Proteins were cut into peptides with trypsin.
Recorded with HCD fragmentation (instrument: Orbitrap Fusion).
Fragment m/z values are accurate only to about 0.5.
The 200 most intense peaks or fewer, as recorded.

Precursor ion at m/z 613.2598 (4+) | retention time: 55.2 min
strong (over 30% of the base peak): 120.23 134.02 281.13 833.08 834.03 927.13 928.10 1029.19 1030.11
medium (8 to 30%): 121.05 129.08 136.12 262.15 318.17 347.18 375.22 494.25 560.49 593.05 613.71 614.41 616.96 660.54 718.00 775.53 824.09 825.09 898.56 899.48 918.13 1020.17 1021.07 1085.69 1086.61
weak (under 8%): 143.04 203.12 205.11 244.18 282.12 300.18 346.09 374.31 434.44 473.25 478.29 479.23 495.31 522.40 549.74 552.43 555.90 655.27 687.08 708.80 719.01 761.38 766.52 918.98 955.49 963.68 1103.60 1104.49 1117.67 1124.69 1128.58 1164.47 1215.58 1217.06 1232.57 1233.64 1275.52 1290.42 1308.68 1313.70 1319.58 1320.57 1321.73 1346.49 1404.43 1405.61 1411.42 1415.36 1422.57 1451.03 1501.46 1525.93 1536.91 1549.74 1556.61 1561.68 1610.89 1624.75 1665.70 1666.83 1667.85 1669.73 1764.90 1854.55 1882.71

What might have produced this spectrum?
KDEKKEESEESDDDMGFGLFD, probability 99%

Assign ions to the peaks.
  134.02 y1
  281.13 y2
  655.27 y6
  244.18 b2
  1103.60 b9
  552.43 b9++
  1232.57 b10
  616.96 b10++
  1319.58 b11
  660.54 b11++
  718.00 b12++
  775.53 b13++
  833.08 b14++
  555.90 b14+++
  898.56 b15++
  927.13 b16++
  1029.19 b18++
  1085.69 b19++
  1086.61 b9-NH3
  708.80 b12-H2O++
  766.52 b13-H2O++
  824.09 b14-H2O++
  918.13 b16-H2O++
  1020.17 b18-H2O++
  120.23 imm. F
  1104.49 b9 iso1
  1233.64 b10 iso1
  1320.57 b11 iso1

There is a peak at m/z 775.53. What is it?
You are looking at b13++ at m/z 775.53, which corresponds to the first 13 residues (KDEKKEESEESDD), charge 2+.